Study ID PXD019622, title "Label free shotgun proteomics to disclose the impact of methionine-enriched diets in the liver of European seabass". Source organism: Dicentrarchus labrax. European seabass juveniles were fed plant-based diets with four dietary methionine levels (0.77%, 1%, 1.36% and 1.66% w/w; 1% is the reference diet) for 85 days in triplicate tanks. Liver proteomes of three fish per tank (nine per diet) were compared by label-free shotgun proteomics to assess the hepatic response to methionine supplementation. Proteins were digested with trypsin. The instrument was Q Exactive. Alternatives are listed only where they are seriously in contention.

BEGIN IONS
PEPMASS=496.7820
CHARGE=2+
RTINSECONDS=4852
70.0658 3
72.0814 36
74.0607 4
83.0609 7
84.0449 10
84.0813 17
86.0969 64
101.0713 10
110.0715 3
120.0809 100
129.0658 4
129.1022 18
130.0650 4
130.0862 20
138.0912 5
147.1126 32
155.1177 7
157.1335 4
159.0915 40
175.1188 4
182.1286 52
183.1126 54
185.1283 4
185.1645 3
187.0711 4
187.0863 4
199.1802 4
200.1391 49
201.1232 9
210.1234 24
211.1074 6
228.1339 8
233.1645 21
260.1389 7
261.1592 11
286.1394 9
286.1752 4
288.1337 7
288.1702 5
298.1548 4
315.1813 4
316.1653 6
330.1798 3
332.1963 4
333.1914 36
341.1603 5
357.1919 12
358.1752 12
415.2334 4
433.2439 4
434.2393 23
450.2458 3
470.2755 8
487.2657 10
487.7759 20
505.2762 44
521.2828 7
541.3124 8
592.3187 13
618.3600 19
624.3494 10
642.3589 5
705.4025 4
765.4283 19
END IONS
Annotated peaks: 147.1126 = y1; 333.1914 = y2; 434.2393 = y3; 505.2762 = y4; 618.3600 = y5; 765.4283 = y6; 228.1339 = b2; 129.1022 = y1-H2O; 130.0862 = y1-NH3; 315.1813 = y2-H2O; 316.1653 = y2-NH3; 487.2657 = y4-H2O; 210.1234 = b2-H2O; 211.1074 = b2-NH3; 357.1919 = b3-H2O; 358.1752 = b3-NH3; 470.2755 = b4-H2O; 541.3124 = b5-H2O; 642.3589 = b6-H2O; 101.0713 = a1; 200.1391 = a2; 487.7759 = precursor-H2O^2; 157.1335 = int LA-CO; 185.1283 = int LA; 233.1645 = int FL-CO; 260.1389 = int TW-CO; 261.1592 = int FL; 286.1752 = int LAT; 288.1337 = int TW; 332.1963 = int FLA; 433.2439 = int FLAT; 72.0814 = imm(V); 74.0607 = imm(T); 84.0449 = imm(Q-NH3); 84.0813 = imm(K-NH3); 86.0969 = imm(L/I); 120.0809 = imm(F); 159.0915 = imm(W)
Possible sequences: {"QVFLATWK": 0.99}
Chemical formula: C49H73N11O11
Calculated mass: 991.5491 Da
Intensity explained: 76%
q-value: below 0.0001
Neutral mass: 991.549 Da
Order not fixed by the main ion series: Q1-V2